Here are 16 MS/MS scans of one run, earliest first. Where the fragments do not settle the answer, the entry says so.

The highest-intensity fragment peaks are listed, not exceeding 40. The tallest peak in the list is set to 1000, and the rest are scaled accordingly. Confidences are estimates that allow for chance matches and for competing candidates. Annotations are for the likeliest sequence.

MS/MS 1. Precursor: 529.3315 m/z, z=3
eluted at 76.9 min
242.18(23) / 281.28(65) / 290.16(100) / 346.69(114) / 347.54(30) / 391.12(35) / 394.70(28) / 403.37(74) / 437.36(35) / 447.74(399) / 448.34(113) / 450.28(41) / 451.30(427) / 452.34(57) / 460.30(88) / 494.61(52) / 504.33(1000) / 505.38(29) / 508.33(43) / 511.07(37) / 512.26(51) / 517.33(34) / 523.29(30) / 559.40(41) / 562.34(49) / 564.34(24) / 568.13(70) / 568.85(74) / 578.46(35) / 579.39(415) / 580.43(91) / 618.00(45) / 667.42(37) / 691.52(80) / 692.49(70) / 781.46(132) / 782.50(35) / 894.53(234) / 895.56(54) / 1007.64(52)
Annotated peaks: 290.16 [y2^2], 346.69 [y3^2], 403.37 [y4^2], 447.74 [b5^2], 451.30 [y1], 452.34 [y1+i], 460.30 [y5^2], 504.33 [b6^2], 559.40 [b7-H2O^2], 562.34 [y2-NH3], 579.39 [y2], 580.43 [y2+i], 781.46 [b4], 782.50 [b4+i], 894.53 [b5], 895.56 [b5+i], 1007.64 [b6]
Peptide matches:
1) [TMTpro]-EFSILLQK[TMTpro] | toss-up
2) [TMTpro]-FLESLLQK[TMTpro] | long shot
More than one peptide fits the precursor and some of the fragments.

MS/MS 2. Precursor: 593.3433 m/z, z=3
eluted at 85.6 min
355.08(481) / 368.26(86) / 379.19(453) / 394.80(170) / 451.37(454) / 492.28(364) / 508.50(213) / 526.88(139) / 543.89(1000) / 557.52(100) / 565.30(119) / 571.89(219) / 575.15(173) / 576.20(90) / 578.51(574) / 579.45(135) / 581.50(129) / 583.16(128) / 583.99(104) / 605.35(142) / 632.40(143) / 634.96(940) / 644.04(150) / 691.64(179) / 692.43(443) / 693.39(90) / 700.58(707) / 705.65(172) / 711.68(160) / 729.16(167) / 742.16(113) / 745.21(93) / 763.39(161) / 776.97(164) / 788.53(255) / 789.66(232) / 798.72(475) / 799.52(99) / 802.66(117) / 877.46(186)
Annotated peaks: 379.19 [y3], 492.28 [y4], 508.50 [b7^2], 543.89 [b8^2], 578.51 [b9-H2O^2], 605.35 [y5], 634.96 [b10-H2O^2], 692.43 [y6], 693.39 [y6+i], 700.58 [b11^2], 729.16 [b12^2], 763.39 [y7], 788.53 [b5], 802.66 [b13^2], 877.46 [y8]
Peptide matches:
1) [TMTpro]-AVLAELNASLLGM[Oxidation]R | near certain

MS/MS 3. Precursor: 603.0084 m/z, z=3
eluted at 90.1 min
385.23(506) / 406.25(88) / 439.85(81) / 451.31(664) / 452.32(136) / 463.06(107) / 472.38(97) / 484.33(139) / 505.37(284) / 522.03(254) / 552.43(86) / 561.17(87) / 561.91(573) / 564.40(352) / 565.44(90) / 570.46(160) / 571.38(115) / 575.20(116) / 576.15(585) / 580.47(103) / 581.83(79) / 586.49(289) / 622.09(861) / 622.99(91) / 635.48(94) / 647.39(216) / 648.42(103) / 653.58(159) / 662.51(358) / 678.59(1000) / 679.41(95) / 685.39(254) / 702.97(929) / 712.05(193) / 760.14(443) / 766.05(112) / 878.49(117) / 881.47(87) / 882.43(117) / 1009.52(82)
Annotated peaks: 385.23 [y3], 406.25 [b1], 484.33 [y4], 505.37 [b6^2], 561.91 [b7^2], 570.46 [y10-H2O^2], 571.38 [y5], 662.51 [b9^2], 685.39 [y6], 702.97 [b10-H2O^2], 712.05 [b10^2], 760.14 [b11^2], 878.49 [b5], 1009.52 [b6]
Peptide matches:
1) [TMTpro]-TPFIDMINSVPLR | near certain

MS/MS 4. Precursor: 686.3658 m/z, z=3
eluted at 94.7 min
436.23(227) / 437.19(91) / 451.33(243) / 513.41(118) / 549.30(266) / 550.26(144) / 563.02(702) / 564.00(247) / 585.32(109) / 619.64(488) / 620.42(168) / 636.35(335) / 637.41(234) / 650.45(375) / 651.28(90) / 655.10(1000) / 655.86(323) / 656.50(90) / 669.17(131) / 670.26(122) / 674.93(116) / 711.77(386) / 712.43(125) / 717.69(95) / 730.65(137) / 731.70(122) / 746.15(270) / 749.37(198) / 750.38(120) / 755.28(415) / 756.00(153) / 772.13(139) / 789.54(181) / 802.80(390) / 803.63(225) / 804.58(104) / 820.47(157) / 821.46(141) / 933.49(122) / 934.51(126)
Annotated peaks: 436.23 [y3], 437.19 [y3+i], 549.30 [y4], 563.02 [b7^2], 619.64 [b8^2], 636.35 [y5], 655.10 [b9^2], 711.77 [b10^2], 749.37 [y6], 750.38 [y6+i], 755.28 [b11^2], 820.47 [y7]
Peptide matches:
1) [TMTpro]-DMFNVNVLALSIC[Carbamidomethyl]TR | very likely

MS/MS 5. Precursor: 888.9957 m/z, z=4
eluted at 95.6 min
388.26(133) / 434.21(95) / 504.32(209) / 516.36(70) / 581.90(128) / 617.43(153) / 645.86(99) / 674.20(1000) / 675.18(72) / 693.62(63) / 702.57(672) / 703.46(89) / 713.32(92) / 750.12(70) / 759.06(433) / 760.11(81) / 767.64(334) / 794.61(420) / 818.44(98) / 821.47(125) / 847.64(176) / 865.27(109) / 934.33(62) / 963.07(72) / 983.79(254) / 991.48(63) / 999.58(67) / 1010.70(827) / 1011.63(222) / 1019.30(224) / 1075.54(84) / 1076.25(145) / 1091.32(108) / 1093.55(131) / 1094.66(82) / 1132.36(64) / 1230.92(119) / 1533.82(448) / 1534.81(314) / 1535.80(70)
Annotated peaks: 434.21 [b1], 581.90 [b9^2], 702.57 [b11^2], 713.32 [y5], 767.64 [y13^2], 794.61 [b13^2], 818.44 [b5], 983.79 [y14^2], 1010.70 [b14^2], 1019.30 [y15^2], 1075.54 [y16^2 or y9-H2O], 1093.55 [y9], 1094.66 [y9+i], 1132.36 [y17^2], 1230.92 [b18^2], 1533.82 [y13], 1534.81 [y13+i]
Peptide matches:
1) [TMTpro]-EPTGESSGLQLLAK[TMTpro]PELTPLGIFYNNR | very likely

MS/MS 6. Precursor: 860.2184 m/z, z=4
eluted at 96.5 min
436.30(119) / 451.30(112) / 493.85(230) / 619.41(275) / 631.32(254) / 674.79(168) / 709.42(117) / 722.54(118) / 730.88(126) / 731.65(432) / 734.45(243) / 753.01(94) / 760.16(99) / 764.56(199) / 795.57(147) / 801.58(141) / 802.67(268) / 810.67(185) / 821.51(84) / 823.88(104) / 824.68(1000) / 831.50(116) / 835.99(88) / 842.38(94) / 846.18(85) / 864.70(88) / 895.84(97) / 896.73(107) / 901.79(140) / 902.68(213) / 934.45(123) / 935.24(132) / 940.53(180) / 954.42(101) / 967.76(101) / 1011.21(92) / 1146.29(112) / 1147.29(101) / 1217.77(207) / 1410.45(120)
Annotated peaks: 451.30 [y1], 619.41 [y3], 734.45 [y4], 753.01 [b10^2], 760.16 [y14^3], 801.58 [b11^2], 967.76 [y11^2], 1011.21 [y12^2], 1146.29 [b14^2], 1410.45 [b18^2]
Peptide matches:
1) [TMTpro]-DYFGLLFQESPEQK[TMTpro]NWLDPAK[TMTpro] | very likely

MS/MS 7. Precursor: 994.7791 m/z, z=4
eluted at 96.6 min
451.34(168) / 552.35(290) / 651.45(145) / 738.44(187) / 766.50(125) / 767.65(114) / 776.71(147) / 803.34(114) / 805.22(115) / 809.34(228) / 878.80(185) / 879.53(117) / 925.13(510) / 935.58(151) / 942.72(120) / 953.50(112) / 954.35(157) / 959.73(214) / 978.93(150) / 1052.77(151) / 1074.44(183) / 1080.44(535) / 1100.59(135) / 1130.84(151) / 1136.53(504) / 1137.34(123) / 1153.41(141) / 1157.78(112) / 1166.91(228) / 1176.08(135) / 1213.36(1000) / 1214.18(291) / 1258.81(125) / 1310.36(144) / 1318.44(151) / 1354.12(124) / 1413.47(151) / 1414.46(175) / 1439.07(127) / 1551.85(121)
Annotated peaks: 451.34 [y1], 552.35 [y2], 738.44 [y3], 776.71 [y11^2], 925.13 [b14^2], 935.58 [y5-H2O], 953.50 [y5], 1100.59 [y6], 1213.36 [b17^2], 1318.44 [b19^2], 1354.12 [b20^2], 1439.07 [b22^2], 1551.85 [y11]
Peptide matches:
1) [TMTpro]-NAATEDLWESLENASGK[TMTpro]PIAAVM[Oxidation]NTWTK[TMTpro] | very likely

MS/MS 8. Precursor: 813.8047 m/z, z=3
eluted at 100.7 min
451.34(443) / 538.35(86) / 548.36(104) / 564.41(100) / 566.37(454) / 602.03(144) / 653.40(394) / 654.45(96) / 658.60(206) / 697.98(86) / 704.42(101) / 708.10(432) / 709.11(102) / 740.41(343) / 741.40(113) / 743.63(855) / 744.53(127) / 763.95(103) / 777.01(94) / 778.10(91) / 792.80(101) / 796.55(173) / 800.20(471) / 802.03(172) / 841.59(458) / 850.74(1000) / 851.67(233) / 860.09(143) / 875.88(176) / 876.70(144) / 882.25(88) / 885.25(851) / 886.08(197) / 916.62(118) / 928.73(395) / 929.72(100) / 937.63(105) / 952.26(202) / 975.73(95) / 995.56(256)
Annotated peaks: 451.34 [y1], 548.36 [y2-H2O], 566.37 [y2], 602.03 [b8^2], 653.40 [y3], 654.45 [y3+i], 658.60 [b9^2], 708.10 [b10^2], 740.41 [y4], 741.40 [y4+i], 743.63 [b11^2], 800.20 [b12^2], 841.59 [y5 or b13-H2O^2], 850.74 [b13^2], 928.73 [b15-H2O^2], 937.63 [b15^2 or y6-NH3]
Peptide matches:
1) [TMTpro]-LGPPQIYELVALTSSDK[TMTpro] | very likely

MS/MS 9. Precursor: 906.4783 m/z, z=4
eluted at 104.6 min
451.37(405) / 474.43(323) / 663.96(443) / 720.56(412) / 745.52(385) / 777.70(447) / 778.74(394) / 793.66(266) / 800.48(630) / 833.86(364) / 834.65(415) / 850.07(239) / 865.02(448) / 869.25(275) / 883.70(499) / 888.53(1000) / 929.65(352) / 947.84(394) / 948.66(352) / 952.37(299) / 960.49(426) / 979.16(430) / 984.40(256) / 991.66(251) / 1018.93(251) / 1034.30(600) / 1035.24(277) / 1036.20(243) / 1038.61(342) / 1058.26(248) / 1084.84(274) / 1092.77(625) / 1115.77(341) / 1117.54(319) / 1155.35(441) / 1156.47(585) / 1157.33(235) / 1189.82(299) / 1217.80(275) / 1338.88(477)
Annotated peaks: 451.37 [y1], 474.43 [y5^2], 663.96 [b9^2], 720.56 [b10^2], 745.52 [b4], 777.70 [b11^2], 800.48 [y4], 865.02 [y12^2], 883.70 [b13^2], 929.65 [y13^2], 947.84 [y5 or b14^2], 960.49 [y22^3], 979.16 [y14^2], 1034.30 [b16^2], 1058.26 [b25^3], 1092.77 [y16^2], 1115.77 [b17^2], 1189.82 [y7 or b8], 1217.80 [y18^2 or b19^2], 1338.88 [b21^2]
Peptide matches:
1) [TMTpro]-VLLDAVC[Carbamidomethyl]NHLNLVEGDYFGLEFPDHK[TMTpro] | near certain

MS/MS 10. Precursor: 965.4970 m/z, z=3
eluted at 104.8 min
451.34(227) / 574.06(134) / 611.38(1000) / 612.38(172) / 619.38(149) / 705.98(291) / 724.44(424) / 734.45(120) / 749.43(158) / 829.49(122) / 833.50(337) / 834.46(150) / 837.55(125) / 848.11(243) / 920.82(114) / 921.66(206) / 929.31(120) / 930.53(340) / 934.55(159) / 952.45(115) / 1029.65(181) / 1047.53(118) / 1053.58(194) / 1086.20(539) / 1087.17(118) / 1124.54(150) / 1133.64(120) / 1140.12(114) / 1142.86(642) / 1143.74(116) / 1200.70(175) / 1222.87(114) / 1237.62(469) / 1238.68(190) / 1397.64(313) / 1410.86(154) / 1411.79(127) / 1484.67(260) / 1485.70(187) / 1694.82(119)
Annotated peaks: 451.34 [y1], 611.38 [y2], 612.38 [y2+i], 619.38 [b3], 705.98 [y9^2], 724.44 [y3], 734.45 [b4], 749.43 [y10^2], 829.49 [y11^2], 833.50 [b5], 834.46 [b5+i], 837.55 [y4], 848.11 [b12^2], 921.66 [b13^2], 934.55 [y5-H2O], 952.45 [y5], 1029.65 [b15^2], 1053.58 [y6], 1086.20 [b16^2], 1124.54 [b7], 1133.64 [b17-H2O^2], 1142.86 [b17^2], 1200.70 [y7], 1222.87 [b18^2], 1237.62 [b8], 1238.68 [b8+i], 1397.64 [b9], 1410.86 [y9], 1411.79 [y9+i], 1484.67 [b10], 1485.70 [b10+i], 1694.82 [b12]
Peptide matches:
1) [TMTpro]-ISNDVMC[Carbamidomethyl]IC[Carbamidomethyl]SPIFTDLLC[Carbamidomethyl]K[TMTpro] | near certain

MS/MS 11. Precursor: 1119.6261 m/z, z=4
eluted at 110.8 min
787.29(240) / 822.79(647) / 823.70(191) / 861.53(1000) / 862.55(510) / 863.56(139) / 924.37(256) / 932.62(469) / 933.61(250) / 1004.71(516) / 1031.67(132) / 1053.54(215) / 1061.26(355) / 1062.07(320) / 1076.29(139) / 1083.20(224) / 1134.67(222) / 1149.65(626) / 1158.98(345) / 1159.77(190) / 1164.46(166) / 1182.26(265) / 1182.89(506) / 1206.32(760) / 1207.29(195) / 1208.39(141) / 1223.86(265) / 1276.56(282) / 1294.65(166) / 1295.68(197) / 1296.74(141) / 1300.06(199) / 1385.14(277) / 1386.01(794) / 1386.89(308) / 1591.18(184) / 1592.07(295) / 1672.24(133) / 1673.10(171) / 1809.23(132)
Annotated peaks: 787.29 [b8^2], 822.79 [b9^2 or a2], 861.53 [y5], 862.55 [y5+i], 932.62 [y6], 933.61 [y6+i], 1031.67 [y7], 1158.98 [b15^2], 1294.65 [y22-H2O^2], 1385.14 [b20^2]
Peptide matches:
1) [TMTpro]-LK[TMTpro]PYVSYLAPESEETPLTAAQLFSEAVAPAIEK[TMTpro] | very likely

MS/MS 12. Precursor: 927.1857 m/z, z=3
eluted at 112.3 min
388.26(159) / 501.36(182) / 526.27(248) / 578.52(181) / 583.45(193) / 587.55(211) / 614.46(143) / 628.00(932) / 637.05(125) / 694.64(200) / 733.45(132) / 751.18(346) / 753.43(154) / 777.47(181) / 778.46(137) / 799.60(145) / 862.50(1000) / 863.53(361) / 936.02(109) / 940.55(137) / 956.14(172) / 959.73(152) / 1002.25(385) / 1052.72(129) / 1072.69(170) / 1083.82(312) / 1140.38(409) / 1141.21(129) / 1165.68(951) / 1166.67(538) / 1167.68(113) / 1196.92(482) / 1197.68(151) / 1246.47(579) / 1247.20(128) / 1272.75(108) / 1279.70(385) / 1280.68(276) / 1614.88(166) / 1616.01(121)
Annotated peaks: 388.26 [y3], 501.36 [y4], 583.45 [y9^2], 587.55 [b8^2], 614.46 [y5], 637.05 [b9^2], 694.64 [b10^2], 733.45 [b4], 751.18 [b11^2], 777.47 [y6], 862.50 [b5], 863.53 [b5+i], 940.55 [y7], 959.73 [y16^2 or b6], 1002.25 [b15^2], 1072.69 [b7], 1083.82 [b16^2], 1140.38 [b17^2], 1165.68 [y9], 1166.67 [y9+i], 1196.92 [b18^2], 1246.47 [b19^2], 1272.75 [b9], 1279.70 [y10], 1280.68 [y10+i], 1614.88 [b12], 1616.01 [b12+i]
Peptide matches:
1) [TMTpro]-IAMLEPLTVDLNPQYYLLVNR | near certain

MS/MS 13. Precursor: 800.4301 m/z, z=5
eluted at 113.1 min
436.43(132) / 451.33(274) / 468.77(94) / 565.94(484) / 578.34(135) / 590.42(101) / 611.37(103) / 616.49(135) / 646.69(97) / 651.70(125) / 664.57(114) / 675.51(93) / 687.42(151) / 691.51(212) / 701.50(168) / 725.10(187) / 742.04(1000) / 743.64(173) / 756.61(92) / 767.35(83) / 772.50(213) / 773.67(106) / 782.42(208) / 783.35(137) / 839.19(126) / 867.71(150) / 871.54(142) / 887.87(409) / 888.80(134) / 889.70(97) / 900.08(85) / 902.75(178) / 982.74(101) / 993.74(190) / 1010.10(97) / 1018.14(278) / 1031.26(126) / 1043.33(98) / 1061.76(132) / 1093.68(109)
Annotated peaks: 468.77 [y6^2], 565.94 [y8^2], 651.70 [y10^2], 742.04 [y4], 767.35 [b4], 839.19 [y5]
Peptide matches:
1) [TMTpro]-IM[Oxidation]TTLSVLLGVDLGSMDEEEEIATPPPPPPPK[TMTpro] | very likely

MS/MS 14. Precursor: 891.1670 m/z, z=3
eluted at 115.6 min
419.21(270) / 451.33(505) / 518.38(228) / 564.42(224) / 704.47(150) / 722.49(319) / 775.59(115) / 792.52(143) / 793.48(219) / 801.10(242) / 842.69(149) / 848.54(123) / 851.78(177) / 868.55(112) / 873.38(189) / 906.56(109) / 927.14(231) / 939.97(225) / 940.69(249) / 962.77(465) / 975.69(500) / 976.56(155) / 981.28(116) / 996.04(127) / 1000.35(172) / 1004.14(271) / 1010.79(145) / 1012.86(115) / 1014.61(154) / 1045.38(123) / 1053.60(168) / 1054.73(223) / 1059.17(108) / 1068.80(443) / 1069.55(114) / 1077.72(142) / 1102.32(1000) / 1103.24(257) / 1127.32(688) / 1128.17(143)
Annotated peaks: 451.33 [y1], 564.42 [y2], 704.47 [y4-H2O], 722.49 [y4], 793.48 [y5], 906.56 [y6 or b5], 939.97 [b14^2], 975.69 [b15^2], 1004.14 [b16^2], 1054.73 [b17^2], 1102.32 [b18-H2O^2]
Peptide matches:
1) [TMTpro]-DILLM[Oxidation]LSDMDINAIAGTLK[TMTpro] | toss-up
2) [TMTpro]-DILLMLSDM[Oxidation]DINAIAGTLK[TMTpro] | long shot
Too few site-determining ions to place the modification firmly.

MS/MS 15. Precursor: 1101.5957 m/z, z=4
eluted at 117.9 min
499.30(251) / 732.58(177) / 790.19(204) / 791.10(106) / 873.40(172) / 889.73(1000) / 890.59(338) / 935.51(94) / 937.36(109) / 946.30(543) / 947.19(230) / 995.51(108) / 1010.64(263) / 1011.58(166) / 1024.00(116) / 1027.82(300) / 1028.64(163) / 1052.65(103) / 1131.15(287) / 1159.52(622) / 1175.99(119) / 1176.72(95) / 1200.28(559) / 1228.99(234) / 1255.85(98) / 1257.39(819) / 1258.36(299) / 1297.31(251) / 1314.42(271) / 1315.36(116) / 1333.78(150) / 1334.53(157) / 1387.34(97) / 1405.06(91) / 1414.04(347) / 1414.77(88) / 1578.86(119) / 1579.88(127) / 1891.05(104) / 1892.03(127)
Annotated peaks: 499.30 [y5], 732.58 [b11^2 or y14-H2O^2], 790.19 [y15^2], 889.73 [b14^2], 935.51 [a6], 946.30 [b15^2 or b6-NH3], 1010.64 [y10], 1011.58 [y10+i], 1027.82 [b16^2], 1175.99 [y22^2], 1255.85 [b20^2], 1257.39 [y23^2], 1297.31 [b21-H2O^2], 1578.86 [y15], 1579.88 [y15+i], 1891.05 [b15], 1892.03 [b15+i]
Peptide matches:
1) [TMTpro]-AWQTATTTLNASNLIYPIFVTDVPDDIQPITSLPGVAR | toss-up

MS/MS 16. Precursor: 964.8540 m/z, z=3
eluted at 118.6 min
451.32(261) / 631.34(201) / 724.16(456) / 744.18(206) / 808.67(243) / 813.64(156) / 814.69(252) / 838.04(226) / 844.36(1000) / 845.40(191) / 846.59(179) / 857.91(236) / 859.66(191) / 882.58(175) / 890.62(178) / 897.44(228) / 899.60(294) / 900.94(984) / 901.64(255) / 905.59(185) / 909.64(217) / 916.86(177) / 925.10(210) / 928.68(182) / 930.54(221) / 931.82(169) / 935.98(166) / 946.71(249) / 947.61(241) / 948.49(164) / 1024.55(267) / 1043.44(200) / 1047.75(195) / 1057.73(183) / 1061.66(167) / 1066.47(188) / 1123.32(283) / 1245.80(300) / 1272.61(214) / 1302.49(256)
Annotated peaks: 631.34 [y5], 724.16 [y12^2 or b11^2], 946.71 [y8], 1024.55 [b16^2], 1047.75 [b7], 1245.80 [b20^2], 1302.49 [b21^2]
Peptide matches:
1) [TMTpro]-SVLLC[Carbamidomethyl]GIEAQAC[Carbamidomethyl]ILNTTLDLLDR | very likely

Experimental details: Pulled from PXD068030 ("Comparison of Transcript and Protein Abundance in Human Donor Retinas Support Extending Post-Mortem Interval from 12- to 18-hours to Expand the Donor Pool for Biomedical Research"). organism=Homo sapiens. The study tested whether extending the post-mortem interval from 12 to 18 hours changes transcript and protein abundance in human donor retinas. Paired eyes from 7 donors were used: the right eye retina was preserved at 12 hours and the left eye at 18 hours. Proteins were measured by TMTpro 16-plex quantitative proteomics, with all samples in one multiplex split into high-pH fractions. Conditions of this sample: material: retina (macular punch inferior to fovea); mixed in multiplex: post-mortem interval 12 h and 18 h, 7 donors; fraction: high pH fraction 33% acetonitrile. enzyme=trypsin. The fragmentation method was CID, and the measurements were made on Orbitrap Eclipse. MS2 resolution: low (0.5 m/z tolerance).